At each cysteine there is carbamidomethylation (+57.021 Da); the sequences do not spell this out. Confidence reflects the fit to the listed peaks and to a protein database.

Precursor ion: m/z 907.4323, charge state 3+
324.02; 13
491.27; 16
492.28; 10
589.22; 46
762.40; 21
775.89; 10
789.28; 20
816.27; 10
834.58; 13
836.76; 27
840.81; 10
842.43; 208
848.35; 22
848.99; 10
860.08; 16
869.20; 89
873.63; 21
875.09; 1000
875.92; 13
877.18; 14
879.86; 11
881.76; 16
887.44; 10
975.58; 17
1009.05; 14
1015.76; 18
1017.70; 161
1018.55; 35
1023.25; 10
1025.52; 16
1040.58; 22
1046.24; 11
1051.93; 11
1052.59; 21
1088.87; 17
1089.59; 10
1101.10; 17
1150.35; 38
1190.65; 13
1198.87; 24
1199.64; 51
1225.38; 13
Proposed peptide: RS(ph)PVS(ph)PQLQQQHQAAAAAFLQQR 0.99
Calculated monoisotopic mass: 2719.2745 Da; Error: +0.2 ppm; Share of listed intensity explained: 61%; Backbone bonds with an ion: 4 of 22; Taxon: Mus musculus; Order not fixed by the main ion series: R1-S5, P6-L8, Q9-A14, A18-R23
Peak labels:
| m/z | ion |
|---|---|
| 589.22 | b5-H3PO4 |
| 762.40 | y6 |
| 848.35 | y15^2 |
| 873.63 | b14^2 |
| 875.09 | precursor-H3PO4^3 |
| 1017.70 | y18^2 |
| 1150.35 | y21-H3PO4^2 |

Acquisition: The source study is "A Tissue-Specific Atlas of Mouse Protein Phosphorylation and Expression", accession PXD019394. Material from Mus musculus was analysed. Conditions of this sample: run type: fraction series; material: testis; extract: phosphopeptides, SCX-IMAC enrichment; fraction: 9. Digestion enzyme: trypsin. Fragmentation by CID; spectra measured on LTQ Orbitrap. MS2 resolution: low (0.5 m/z tolerance).